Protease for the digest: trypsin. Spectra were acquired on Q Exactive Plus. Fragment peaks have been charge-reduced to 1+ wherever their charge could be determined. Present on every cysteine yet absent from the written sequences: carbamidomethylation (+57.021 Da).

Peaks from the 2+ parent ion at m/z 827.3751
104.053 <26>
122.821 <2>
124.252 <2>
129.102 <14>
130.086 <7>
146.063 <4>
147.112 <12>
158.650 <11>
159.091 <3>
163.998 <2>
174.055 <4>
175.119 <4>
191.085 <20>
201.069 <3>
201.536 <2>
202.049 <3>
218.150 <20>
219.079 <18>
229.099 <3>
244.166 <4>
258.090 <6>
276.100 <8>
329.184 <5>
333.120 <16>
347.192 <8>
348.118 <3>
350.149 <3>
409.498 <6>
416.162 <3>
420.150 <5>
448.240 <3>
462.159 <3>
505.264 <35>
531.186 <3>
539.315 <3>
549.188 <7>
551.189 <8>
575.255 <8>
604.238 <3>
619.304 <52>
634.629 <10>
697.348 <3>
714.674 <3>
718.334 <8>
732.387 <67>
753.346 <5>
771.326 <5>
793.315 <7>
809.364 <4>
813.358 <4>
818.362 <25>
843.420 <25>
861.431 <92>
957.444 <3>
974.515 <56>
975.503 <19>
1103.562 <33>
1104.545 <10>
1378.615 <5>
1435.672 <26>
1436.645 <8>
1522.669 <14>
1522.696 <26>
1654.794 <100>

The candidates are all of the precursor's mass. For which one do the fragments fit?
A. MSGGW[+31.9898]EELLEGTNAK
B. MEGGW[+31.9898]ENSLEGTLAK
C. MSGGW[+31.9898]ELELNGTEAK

Option C. b and y ions matched to peaks: 13 for A, 3 for B and 18 for C.

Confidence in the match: high
Peak assignments: [(147.112, "y1 +K"), (218.150, "y2 +A"), (347.192, "y3 +E"), (448.240, "y4 +T"), (505.264, "y5 +G"), (619.304, "y6 +N"), (732.387, "y7 +L"), (861.431, "y8 +E"), (974.515, "y9 +L"), (1103.562, "y10 +E"), (1435.672, "y13 +GGW[+31.9898]"), (718.334, "y13²⁺"), (1522.696, "y14 +S"), (219.079, "b2 +MS"), (276.100, "b3 +G"), (333.120, "b4 +G"), (551.189, "b5 +W[+31.9898]"), (793.315, "b7 +EL"), (129.102, "y1-H2O"), (130.086, "y1-NH3"), (329.184, "y3-H2O"), (843.420, "y8-H2O"), (753.346, "y14-NH3²⁺"), (201.069, "b2-H2O"), (258.090, "b3-H2O"), (191.085, "a2"), (818.362, "prec-H2O²⁺"), (348.118, "internal W[+31.9898]E"), (420.150, "internal SGGW[+31.9898]"), (462.159, "internal GGW[+31.9898]E"), (104.053, "immonium M"), (159.091, "immonium W")]